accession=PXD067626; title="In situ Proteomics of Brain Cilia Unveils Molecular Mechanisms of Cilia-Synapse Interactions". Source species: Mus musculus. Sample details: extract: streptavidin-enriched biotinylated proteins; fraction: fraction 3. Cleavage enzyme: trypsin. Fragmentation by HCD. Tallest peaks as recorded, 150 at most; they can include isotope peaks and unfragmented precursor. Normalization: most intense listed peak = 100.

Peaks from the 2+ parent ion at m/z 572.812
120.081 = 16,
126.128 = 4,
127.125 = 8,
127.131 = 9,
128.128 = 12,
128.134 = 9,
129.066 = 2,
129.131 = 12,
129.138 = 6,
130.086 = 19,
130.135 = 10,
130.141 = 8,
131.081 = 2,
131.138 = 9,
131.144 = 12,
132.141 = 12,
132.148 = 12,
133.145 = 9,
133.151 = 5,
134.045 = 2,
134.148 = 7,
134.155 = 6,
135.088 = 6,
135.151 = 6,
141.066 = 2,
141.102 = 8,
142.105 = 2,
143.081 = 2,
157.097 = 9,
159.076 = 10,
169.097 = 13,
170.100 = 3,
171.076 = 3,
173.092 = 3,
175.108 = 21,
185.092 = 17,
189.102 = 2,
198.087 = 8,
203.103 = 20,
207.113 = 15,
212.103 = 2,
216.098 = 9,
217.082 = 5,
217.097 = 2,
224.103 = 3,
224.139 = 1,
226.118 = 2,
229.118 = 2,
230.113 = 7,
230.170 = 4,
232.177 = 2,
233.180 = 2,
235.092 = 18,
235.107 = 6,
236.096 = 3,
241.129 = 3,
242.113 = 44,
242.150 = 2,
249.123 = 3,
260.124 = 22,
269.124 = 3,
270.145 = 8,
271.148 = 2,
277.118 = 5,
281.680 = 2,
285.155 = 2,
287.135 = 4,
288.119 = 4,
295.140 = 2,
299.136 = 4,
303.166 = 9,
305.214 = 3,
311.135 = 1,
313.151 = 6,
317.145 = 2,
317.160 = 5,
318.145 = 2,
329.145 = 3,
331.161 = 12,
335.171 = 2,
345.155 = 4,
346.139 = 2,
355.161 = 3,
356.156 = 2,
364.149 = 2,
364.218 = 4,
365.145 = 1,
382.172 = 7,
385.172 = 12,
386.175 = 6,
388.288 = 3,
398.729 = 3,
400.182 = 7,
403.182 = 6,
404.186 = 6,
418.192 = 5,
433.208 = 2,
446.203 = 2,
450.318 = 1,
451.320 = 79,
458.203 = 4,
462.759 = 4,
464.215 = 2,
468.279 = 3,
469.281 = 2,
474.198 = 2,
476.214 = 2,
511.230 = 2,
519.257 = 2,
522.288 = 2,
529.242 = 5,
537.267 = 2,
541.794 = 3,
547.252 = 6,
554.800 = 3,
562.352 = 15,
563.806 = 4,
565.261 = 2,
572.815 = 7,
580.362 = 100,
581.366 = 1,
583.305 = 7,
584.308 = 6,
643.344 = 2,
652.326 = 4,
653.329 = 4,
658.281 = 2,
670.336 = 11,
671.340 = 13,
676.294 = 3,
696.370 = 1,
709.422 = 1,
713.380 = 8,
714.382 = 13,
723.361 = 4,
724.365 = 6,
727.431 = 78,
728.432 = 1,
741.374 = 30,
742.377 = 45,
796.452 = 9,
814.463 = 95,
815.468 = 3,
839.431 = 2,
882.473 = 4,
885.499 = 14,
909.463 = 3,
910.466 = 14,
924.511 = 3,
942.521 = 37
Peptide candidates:
1. TTGASFEK[TMTpro] [0.99]
Mods: a TMTpro tag on K8 | Bonds covered: 7 of 7 | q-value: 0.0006 | Species: Mus musculus
Identified fragments: 120.081 imm F; 126.128 tag reporter; 127.125 tag reporter; 127.131 tag reporter; 128.128 tag reporter; 128.134 tag reporter; 129.066 internal-GA; 129.131 tag reporter; 129.138 tag reporter; 130.135 tag reporter; 130.141 tag reporter; 131.081 internal-TG-CO; 131.138 tag reporter; 131.144 tag reporter; 132.141 tag reporter; 132.148 tag reporter; 133.145 tag reporter; 133.151 tag reporter; 134.148 tag reporter; 134.155 tag reporter; 135.151 tag reporter; 141.066 internal-TG-H2O; 159.076 internal-TG; 175.108 a2; 185.092 b2-H2O; 198.087 internal-GAS-H2O; 203.103 b2; 207.113 internal-SF-CO; 212.103 internal-TGA-H2O; 216.098 internal-GAS; 217.097 internal-SF-H2O; 230.113 internal-TGA; 235.107 internal-SF; 242.113 b3-H2O; 249.123 internal-FE-CO; 260.124 b3; 277.118 internal-FE; 303.166 a4; 305.214 whole tag; 313.151 b4-H2O; 317.145 internal-TGAS; 331.161 b4; 346.139 internal-SFE-H2O; 364.149 internal-SFE; 398.729 y4-H2O^2+; 400.182 b5-H2O; 418.192 b5; 451.320 y1; 462.759 y6-H2O^2+; 522.288 y7^2+; 537.267 a6; 547.252 b6-H2O; 562.352 y2-H2O; 563.806 precursor-H2O^2+; 565.261 b6; 572.815 precursor^2+; 580.362 y2; 581.366 y2 isotope; 676.294 b7-H2O; 709.422 y3-H2O; 727.431 y3; 728.432 y3 isotope; 796.452 y4-H2O; 814.463 y4; 815.468 y4 isotope; 885.499 y5; 924.511 y6-H2O; 942.521 y6